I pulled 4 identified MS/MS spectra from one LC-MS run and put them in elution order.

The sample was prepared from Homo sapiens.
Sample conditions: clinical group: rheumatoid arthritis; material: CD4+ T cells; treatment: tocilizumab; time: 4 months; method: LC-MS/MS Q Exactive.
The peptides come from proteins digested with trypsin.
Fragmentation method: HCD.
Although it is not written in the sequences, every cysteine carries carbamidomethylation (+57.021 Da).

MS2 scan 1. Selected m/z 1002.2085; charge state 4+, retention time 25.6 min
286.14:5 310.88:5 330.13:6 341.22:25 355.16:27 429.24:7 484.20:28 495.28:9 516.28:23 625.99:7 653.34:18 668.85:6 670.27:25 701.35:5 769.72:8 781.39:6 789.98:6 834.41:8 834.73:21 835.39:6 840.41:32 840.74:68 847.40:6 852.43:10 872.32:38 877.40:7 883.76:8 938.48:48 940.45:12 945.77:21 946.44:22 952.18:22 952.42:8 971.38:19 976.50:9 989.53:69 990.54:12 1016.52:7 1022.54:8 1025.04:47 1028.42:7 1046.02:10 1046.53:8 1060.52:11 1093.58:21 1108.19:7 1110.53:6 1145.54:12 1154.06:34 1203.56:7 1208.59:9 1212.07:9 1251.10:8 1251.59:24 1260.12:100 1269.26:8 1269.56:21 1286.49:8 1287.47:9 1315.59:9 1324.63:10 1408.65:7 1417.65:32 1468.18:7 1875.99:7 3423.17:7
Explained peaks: 1260.12 = y24(2+), 840.74 = y24(3+) 13C, 938.48 = y18(2+), 1154.06 = y22(2+), 1417.65 = y27(2+), 840.41 = y24(3+), 484.20 = internal-PQEE, 355.16 = internal-PQE, 670.27 = internal-PQEEAD, 1251.59 = y24-NH3(2+), 516.28 = y5, 1093.58 = y11, 653.34 = y6, 1145.54 = y22-NH3(2+), 852.43 = y8, 1324.63 = y25(2+), 1046.02 = y20(2+), 1208.59 = y12, 834.41 = y8-H2O, 769.72 = y22(3+), 1251.10 = y24-H2O(2+), 1022.54 = y10, 1408.65 = y27-H2O(2+), 429.24 = y4, 1875.99 = y18, 625.99 = y18(3+), 1110.53 = y21(2+), 835.39 = y8-NH3, 781.39 = y7, 668.85 = y13(2+), 330.13 = internal-EEA, 286.14 = internal-VGE
Possible peptides:
* VTPQEEADSDVGEEPDSENTPQKADKDAGLAQHSGPQK with an M+1 precursor, 0.90
Modifications: none

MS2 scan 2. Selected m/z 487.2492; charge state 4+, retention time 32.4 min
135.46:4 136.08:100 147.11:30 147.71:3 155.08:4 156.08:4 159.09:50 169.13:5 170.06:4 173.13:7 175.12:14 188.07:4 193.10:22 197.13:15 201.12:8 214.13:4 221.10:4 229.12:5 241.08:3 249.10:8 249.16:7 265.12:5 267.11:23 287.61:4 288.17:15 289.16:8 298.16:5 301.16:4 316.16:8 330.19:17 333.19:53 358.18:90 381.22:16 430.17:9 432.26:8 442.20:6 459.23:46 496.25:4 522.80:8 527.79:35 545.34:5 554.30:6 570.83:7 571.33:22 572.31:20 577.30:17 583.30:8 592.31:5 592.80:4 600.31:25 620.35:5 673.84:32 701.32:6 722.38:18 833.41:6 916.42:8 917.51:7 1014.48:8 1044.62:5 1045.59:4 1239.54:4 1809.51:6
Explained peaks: 136.08 = Imm-Y, 358.18 = b4, 333.19 = y2, 159.09 = Imm-W, 527.79 = y8(2+), 673.84 = y10(2+), 147.11 = y1, 600.31 = b6, 267.11 = internal-EH, 572.31 = a6, 330.19 = a4, 430.17 = internal-YEH, 201.12 = internal-DL-CO, 583.30 = y9-H2O(2+), 316.16 = y2-NH3, 432.26 = y3, 249.10 = internal-EH-H2O, 917.51 = y7, 701.32 = b12(2+), 545.34 = y4, 592.31 = y9(2+), 229.12 = internal-DL, 214.13 = b2, 301.16 = b3
Possible peptides:
* RGSGELYEHEKDLVWK, 0.99
Modifications: none

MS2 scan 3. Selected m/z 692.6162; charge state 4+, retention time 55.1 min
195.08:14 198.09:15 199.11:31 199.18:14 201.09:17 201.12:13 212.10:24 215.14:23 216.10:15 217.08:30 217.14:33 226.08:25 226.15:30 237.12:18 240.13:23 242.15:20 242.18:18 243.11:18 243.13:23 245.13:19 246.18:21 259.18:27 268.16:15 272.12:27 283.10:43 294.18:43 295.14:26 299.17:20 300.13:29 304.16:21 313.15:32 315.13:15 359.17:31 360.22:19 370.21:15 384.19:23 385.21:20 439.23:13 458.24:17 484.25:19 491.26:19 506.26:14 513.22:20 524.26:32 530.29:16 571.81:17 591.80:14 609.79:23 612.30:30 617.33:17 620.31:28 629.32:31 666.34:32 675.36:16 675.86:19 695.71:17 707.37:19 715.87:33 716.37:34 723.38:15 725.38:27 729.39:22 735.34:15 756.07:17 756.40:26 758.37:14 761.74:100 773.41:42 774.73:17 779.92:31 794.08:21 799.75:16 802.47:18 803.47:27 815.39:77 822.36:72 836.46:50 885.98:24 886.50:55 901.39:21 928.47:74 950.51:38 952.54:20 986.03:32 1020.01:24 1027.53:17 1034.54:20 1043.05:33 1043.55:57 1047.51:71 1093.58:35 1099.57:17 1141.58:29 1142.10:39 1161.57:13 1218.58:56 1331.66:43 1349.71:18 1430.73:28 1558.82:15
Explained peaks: 761.74 = y21(3+), 822.36 = y7, 1047.51 = y9, 1043.55 = y19(2+) 13C, 1218.58 = y11, 836.46 = y15(2+), 1331.66 = y12, 1142.10 = y21(2+), 950.51 = y17(2+), 1093.58 = y20(2+), 716.37 = y13(2+) 13C, 715.87 = y13(2+), 1043.05 = y19(2+), 666.34 = y12(2+), 524.26 = y9(2+), 313.15 = internal-NPT, 986.03 = y18(2+), 779.92 = y14(2+), 612.30 = internal-PTNAEV, 300.13 = internal-GQN, 1430.73 = y13, 620.31 = y5, 295.14 = internal-NPT-H2O, 885.98 = y16(2+), 384.19 = internal-PTNA, 609.79 = y11(2+), 729.39 = y20(3+), 246.18 = y2, 1034.54 = y19-NH3(2+), 242.15 = b3, 299.17 = internal-LGQ, 491.26 = y4, 484.25 = b5, 360.22 = y3, 695.71 = y19(3+), 799.75 = y22(3+), 315.13 = internal-NAE, 1558.82 = y14, 370.21 = b4, 735.34 = y6, 1161.57 = y10
Possible peptides:
* ALGQNPTNAEVLKVLGNPKSDEMNVK with an M+1 precursor, 0.90
Modifications: none

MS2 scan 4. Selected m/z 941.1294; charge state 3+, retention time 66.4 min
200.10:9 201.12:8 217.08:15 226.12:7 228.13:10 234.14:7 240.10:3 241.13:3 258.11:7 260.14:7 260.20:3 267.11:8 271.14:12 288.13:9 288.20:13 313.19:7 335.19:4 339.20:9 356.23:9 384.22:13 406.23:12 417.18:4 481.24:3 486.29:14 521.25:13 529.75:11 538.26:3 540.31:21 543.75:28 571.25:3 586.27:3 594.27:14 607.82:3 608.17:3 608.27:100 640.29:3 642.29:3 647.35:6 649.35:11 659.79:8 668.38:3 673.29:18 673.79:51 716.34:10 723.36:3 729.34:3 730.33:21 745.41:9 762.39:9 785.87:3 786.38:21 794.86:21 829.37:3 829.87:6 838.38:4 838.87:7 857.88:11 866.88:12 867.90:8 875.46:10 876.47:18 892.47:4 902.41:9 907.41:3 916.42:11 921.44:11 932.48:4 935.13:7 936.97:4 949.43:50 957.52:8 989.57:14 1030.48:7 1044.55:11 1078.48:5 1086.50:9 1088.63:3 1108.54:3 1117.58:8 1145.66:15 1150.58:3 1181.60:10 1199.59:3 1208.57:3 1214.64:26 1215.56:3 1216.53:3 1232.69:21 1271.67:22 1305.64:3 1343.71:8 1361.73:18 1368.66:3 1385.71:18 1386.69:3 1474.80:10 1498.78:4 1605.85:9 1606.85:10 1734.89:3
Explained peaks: 608.27 = b10(2+), 673.79 = b11(2+), 949.43 = b8, 543.75 = b9(2+), 794.86 = b13(2+), 1232.69 = y12, 786.38 = b7, 730.33 = b12(2+), 876.47 = y8, 673.29 = b6, 1361.73 = y13, 1145.66 = y11, 217.08 = internal-ES, 989.57 = y9, 384.22 = internal-GVIN, 521.25 = y5, 866.88 = b15(2+), 406.23 = y4, 649.35 = y6, 921.44 = a8, 857.88 = b15-H2O(2+), 916.42 = b16(2+), 1606.85 = y15 13C, 1474.80 = y14, 228.13 = internal-IN, 1086.50 = b9, 356.23 = internal-NLK, 745.41 = y7-NH3, 1605.85 = y15, 267.11 = internal-HE, 1343.71 = y13-H2O, 234.14 = y2, 935.13 = parent-NH3(3+), 829.87 = b14-NH3(2+), 838.38 = b14(2+), 335.19 = y3, 1734.89 = y16, 1088.63 = y10, 829.37 = b14-H2O(2+), 907.41 = b16-H2O(2+), 1215.56 = b10, 785.87 = b13-H2O(2+), 1199.59 = b21-NH3(2+), 1208.57 = y22-H2O(2+), 1150.58 = b20(2+), 241.13 = b2-NH3
Possible peptides:
* TREGNDLYHEMIESGVINLKDATSK with an M+1 precursor, 0.90
Modifications: none